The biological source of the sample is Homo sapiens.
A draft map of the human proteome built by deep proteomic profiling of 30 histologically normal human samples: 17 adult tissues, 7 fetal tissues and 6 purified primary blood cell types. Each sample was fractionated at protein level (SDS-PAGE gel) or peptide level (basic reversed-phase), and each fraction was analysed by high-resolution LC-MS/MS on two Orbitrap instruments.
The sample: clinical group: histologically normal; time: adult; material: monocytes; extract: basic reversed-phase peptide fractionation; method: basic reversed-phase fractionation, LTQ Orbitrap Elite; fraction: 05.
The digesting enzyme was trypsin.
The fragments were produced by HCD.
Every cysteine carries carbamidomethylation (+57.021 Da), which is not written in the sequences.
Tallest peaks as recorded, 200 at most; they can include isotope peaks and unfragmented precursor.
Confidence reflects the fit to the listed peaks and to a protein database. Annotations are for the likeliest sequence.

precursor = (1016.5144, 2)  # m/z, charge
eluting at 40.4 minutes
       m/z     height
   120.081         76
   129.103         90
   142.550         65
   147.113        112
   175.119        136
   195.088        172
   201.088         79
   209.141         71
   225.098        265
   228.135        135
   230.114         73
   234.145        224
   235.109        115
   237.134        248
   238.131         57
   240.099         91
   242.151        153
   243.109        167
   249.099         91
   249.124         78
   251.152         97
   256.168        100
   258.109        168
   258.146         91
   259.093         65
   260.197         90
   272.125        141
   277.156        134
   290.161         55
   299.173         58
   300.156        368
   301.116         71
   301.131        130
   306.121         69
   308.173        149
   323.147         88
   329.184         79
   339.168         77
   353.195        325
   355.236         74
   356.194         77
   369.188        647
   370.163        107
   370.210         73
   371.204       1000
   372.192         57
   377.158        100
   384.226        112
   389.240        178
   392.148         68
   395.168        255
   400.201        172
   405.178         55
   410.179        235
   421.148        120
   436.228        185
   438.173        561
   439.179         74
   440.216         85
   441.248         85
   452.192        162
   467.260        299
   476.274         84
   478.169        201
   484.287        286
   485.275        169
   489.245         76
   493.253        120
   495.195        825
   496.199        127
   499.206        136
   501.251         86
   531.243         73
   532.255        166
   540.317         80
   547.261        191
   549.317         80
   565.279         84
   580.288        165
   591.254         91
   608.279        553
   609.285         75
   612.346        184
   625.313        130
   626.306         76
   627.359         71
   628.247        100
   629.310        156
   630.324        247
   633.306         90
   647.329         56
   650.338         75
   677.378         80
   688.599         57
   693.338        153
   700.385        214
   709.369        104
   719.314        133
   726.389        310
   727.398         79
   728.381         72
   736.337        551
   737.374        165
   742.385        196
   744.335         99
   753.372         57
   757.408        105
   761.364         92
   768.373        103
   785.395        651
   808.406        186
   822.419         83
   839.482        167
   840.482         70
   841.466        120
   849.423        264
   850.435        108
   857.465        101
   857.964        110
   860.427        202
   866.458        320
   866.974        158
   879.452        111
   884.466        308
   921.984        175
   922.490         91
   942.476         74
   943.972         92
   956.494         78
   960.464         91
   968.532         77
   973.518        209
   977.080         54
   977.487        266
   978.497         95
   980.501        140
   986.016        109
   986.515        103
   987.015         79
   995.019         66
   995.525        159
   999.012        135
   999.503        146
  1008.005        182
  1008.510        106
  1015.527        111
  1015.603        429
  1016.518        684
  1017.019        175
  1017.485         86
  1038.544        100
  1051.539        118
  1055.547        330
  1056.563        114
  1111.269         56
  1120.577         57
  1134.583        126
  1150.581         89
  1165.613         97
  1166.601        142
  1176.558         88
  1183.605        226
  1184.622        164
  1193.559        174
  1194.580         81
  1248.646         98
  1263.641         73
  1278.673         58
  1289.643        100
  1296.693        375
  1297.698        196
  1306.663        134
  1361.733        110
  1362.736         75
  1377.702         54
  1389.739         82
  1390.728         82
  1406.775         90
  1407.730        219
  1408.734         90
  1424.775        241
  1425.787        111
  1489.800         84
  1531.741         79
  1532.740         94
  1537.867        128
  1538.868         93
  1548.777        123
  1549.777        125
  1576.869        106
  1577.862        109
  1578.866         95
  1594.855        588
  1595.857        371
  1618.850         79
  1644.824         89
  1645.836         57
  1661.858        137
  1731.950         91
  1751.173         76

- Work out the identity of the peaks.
  y1 +K: 147.11
y2 +S: 234.15
y3 +H: 371.20
y4 +L: 484.29
y5 +Q: 612.35
y6 +N: 726.39
y7 +I: 839.48
y9 +SE: 1055.55
y10 +Q: 1183.61
y11 +L: 1296.69
y14 +GLQ: 1594.86
y15^2 +H: 866.46
b2 +[Carbamyl]-EQ: 301.12
b3 +H: 438.17
b4 +G: 495.20
b5 +L: 608.28
b6 +Q: 736.34
b7 +L: 849.42
b8 +Q: 977.49
b8^2: 489.25
b10 +SE: 1193.56
y1-H2O: 129.10
y3-H2O: 353.20
y4-NH3: 467.26
y6-NH3: 709.37
y11-H2O: 1278.67
y12-NH3: 1407.73
y15-H2O^2: 857.47
y16-NH3^2: 921.98
b3-NH3: 421.15
b4-NH3: 478.17
b5-NH3: 591.25
b6-NH3: 719.31
b8-NH3: 960.46
b14-H2O^2: 822.42
a3: 410.18
a5: 580.29
precursor-NH3^2: 1008.01
precursor^2: 1016.52
HG internal: 195.09
HS internal: 225.10
IN internal: 228.14
LQ internal: 242.15
NQ internal: 243.11
LH internal: 251.15
GLQ internal: 299.17
HGL internal: 308.17
QHG internal: 323.15
LQS internal: 329.18
LQL internal: 355.24
INQ internal: 356.19
QLQ internal: 370.21
QHGL internal: 436.23
NQLH internal: 493.25
b3 13C: 439.18
b4 13C: 496.20
b5 13C: 609.29
y6 13C: 727.40
y7 13C: 840.48
y15-H2O^2 13C: 857.96
y16-NH3^2 13C: 922.49
b8 13C: 978.50
precursor-NH3^2 13C: 1008.51
precursor^2 13C: 1017.02
y11 13C: 1297.70
y12-NH3 13C: 1408.73
y14 13C: 1595.86

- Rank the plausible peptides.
  [Carbamyl]-EQHGLQLQSEINQLHSK
ID confidence: high, 99%

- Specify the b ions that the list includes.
  b2, b3, b4, b5, b6, b7, b8 and b10.

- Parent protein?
  Early endosome antigen 1 (EEA1, Q15075), residues 406 to 422.

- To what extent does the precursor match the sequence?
  The calculated m/z equals 1016.5140; accordingly, the error equals +0.4 ppm.